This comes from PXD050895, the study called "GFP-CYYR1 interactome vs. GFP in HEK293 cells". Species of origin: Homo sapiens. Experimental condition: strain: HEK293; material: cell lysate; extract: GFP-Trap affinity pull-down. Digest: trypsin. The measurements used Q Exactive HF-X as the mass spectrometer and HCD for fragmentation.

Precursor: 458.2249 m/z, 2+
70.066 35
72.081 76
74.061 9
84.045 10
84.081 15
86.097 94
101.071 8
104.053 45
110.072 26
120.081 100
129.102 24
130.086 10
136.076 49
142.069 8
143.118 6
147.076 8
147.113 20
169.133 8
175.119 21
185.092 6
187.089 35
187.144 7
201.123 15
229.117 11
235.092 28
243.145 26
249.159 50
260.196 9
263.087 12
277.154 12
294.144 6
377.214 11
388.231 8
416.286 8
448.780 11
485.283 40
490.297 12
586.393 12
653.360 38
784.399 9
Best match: MMYLTTR
Certainty: 0.99
Competing matches: none
Chemical formula: C39H66N10O11S2; Calculated mass: 914.4354 Da; Intensity explained: 35%; Cleavages seen: 5 of 6; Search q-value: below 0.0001; Precursor neutral mass: 914.435 Da; Order taken from the database: none
Marked peaks:
* 175.119 = y1
* 377.214 = y3
* 490.297 = y4
* 653.360 = y5
* 784.399 = y6
* 263.087 = b2
* 235.092 = a2
* 74.061 = imm T
* 86.097 = imm L/I
* 104.053 = imm M
* 136.076 = imm Y